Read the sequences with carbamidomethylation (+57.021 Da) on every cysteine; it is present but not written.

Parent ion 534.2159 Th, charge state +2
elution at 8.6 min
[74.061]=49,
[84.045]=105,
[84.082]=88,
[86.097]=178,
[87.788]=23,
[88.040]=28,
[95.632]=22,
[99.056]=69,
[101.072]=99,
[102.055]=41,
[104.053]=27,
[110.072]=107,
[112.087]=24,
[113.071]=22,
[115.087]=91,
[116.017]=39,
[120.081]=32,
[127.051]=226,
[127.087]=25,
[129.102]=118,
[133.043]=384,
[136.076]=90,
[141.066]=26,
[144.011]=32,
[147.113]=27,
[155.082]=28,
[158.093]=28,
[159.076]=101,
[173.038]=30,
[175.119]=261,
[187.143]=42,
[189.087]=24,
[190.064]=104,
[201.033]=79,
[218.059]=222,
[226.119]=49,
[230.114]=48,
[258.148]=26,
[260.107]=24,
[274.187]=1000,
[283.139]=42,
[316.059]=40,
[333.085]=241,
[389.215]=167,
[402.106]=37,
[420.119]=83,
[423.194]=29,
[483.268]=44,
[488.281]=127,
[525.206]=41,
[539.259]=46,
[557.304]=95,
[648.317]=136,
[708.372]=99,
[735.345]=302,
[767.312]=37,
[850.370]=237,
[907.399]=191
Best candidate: CGDSCVDVR
Match confidence: 99%
Molecular formula: C39H66N14O17S2
Theoretical neutral mass: 1066.4172 Da
Share of listed intensity explained: 60%
Backbone bonds with an ion: 8 of 8
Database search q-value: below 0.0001
Protein match: Lipoprotein (MXAN_6577, Q1CY24)
Residues: 127-135
Neutral mass: 1066.417 Da
Order taken from the database: none
Peak labels: y1 +R 175.119 | y2 +V 274.187 | y3 +D 389.215 | y4 +V 488.281 | y5 +C 648.317 | y6 +S 735.345 | y7 +D 850.370 | y8 +G 907.399 | b2 +CG 218.059 | b3 +D 333.085 | b4 +S 420.119 | y1-NH3 158.093 | b4-H2O 402.106 | a1 133.043 | a2 190.064 | p-H2O^2+ 525.206 | CV internal 260.107 | Imm-D 88.040 | Imm-R-NH3 112.087

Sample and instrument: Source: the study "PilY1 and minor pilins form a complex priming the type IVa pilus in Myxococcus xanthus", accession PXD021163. The sample under study is from Myxococcus xanthus DK 1622. Sample conditions: strain: DK1622 derivative. Cleavage enzyme: trypsin. MS/MS acquired on Q Exactive.